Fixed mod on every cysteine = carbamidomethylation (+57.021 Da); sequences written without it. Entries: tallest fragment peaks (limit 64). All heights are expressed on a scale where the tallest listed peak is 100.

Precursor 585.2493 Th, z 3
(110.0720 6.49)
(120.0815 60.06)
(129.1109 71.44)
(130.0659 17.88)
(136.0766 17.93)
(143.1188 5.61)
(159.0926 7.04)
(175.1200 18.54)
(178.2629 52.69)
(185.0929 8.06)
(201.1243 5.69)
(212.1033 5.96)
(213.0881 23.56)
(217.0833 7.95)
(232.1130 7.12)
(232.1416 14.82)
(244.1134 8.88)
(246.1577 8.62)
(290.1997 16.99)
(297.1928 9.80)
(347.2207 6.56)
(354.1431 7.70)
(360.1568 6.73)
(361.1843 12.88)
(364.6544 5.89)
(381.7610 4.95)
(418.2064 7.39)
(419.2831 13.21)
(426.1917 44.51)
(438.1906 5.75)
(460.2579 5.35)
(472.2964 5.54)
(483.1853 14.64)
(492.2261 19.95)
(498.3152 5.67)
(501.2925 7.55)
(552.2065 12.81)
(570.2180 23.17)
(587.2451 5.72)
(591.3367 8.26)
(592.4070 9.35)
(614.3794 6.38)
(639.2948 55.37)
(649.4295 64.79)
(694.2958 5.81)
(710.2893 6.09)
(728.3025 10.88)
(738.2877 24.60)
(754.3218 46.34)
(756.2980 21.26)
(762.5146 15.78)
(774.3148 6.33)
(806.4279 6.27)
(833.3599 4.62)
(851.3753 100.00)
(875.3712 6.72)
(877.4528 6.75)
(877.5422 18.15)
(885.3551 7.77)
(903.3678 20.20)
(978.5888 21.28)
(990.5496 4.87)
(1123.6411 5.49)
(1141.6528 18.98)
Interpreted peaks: 110.0720 immonium H | 120.0815 immonium F | 159.0926 immonium W | 175.1200 y(1) | 185.0929 internal PD-CO | 213.0881 internal PD | 217.0833 b(2) | 232.1416 y(2) | 354.1431 b(3) | 360.1568 internal FPD | 361.1843 y(3) | 426.1917 y(7)^2+ | 483.1853 b(4) | 492.2261 y(4) | 552.2065 b(5)-H2O | 570.2180 b(5) | 639.2948 y(5) | 728.3025 a(6) | 738.2877 b(6)-H2O | 754.3218 y(6) | 756.2980 b(6) | 833.3599 y(7)-H2O | 851.3753 y(7) | 875.3712 a(7) | 885.3551 b(7)-H2O | 903.3678 b(7)
Candidate: DTHESWFPDFMEGR
Certainty: confident
Modified residues: none; Formula: C78H104N20O25S; Calculated mass: 1752.7202 Da; Mass error: +3.3 ppm; Share of listed intensity explained: 54%; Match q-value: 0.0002; Precursor neutral mass: 1752.726 Da; Residues whose order the peaks leave open: D1-T2

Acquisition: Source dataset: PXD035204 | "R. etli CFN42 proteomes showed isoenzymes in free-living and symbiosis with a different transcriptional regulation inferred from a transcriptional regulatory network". The specimen is from Rhizobium etli CFN 42. Sample details: strain: CFN42; material: bacteroids from root nodules; setting: symbiosis with Phaseolus vulgaris; time: 18 days post-inoculation. Cleavage enzyme: trypsin. Note that the data were acquired on LTQ with HCD fragmentation.